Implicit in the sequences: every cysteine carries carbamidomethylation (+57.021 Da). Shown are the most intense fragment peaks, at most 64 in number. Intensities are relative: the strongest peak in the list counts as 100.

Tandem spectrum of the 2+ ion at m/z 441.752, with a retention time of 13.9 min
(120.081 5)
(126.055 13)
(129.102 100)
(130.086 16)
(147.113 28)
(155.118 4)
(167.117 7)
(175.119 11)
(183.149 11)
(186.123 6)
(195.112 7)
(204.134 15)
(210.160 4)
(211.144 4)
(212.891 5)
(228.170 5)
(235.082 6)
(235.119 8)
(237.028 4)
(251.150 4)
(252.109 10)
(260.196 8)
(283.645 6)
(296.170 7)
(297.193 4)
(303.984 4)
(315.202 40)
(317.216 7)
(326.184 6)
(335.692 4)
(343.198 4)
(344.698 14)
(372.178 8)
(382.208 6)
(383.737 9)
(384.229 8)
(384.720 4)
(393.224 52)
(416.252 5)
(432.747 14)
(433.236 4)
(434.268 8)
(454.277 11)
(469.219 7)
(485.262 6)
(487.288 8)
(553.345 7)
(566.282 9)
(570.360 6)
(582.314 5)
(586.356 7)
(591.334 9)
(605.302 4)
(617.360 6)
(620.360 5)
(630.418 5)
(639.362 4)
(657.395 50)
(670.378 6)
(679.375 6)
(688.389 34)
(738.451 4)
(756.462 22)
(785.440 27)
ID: PPPHHIGK (0.99)
Elemental formula: C41H63N13O9
Calculated monoisotopic mass: 881.4872 Da
Share of listed intensity explained: 53%
From protein: NADH dehydrogenase [ubiquinone] iron-sulfur protein 5 (NDUFS5, O43920)
Position in protein: 94-101
Observed mass: 881.489 Da
Cleavage: one end was not made by the enzyme
Order not fixed by the main ion series: none
Annotated peaks:
y1-H2O+ 129.102
y1-NH3+ 130.086
y1+ 147.113
a2+ 167.117
y2-H2O+ 186.123
b2+ 195.112
y2+ 204.134
b5++ 283.645
y5++ 296.170
y3+ 317.216
y6++ 344.698
int. PHH 372.178
y7++ 393.224
p-H2O++ 432.747
p-NH3++ 433.236
y4+ 454.277
int. PHHI 485.262
b5+ 566.282
int. PPHHI 582.314
y5+ 591.334
y6+ 688.389
y7+ 785.440

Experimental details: In terms of species, the sample is from Homo sapiens. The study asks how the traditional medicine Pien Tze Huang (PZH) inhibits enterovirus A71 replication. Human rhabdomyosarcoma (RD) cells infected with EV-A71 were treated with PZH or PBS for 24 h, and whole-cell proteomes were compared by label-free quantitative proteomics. Sample conditions: run type: blank. Proteolysis: trypsin. Mass spectrometer: Q Exactive HF. Fragmentation method: HCD.